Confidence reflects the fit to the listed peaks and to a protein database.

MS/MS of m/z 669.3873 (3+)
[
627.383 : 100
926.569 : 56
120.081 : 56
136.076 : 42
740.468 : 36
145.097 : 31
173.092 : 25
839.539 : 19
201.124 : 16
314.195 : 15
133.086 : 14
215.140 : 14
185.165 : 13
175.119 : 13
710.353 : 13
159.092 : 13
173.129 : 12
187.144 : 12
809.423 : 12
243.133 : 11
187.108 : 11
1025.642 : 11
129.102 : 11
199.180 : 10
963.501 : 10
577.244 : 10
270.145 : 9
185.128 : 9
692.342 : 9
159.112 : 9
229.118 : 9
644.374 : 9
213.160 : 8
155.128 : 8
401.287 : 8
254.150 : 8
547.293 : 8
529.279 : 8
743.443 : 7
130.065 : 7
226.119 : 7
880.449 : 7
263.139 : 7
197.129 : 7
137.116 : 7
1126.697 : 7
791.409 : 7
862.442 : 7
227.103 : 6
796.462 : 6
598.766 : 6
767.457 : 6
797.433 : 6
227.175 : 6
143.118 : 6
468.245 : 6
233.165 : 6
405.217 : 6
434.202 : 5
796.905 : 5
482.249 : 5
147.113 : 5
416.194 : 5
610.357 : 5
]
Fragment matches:
- 627.383: y5
- 926.569: y8
- 120.081: imm(F)
- 136.076: imm(Y)
- 740.468: y6
- 145.097: a2
- 173.092: b2
- 839.539: y7
- 201.124: int. TV
- 314.195: y5^2
- 215.140: int. EL-CO
- 185.165: int. VL-CO
- 175.119: y1
- 710.353: b7
- 173.129: int. TV-CO
- 809.423: b8
- 243.133: int. EL
- 187.108: int. VS
- 1025.642: y9
- 199.180: int. LL-CO
- 963.501: b10-H2O
- 692.342: b7-H2O
- 159.112: int. VS-CO
- 213.160: int. VL
- 401.287: y3
- 547.293: b6
- 529.279: b6-H2O
- 880.449: b9
- 263.139: int. YV
- 1126.697: y10
- 791.409: b8-H2O
- 862.442: b9-H2O
- 227.103: int. PE
- 227.175: int. LL
- 434.202: b5
- 416.194: b5-H2O
- 610.357: y5-NH3
Sequences that fit: {"TAGGFIYVATVSVLPELLR": "99%"}
Calculated mass: 2005.1248 Da | Explained intensity: 75%

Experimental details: Organism of origin: Homo sapiens. Sample conditions: material: cells. Fragmentation by HCD.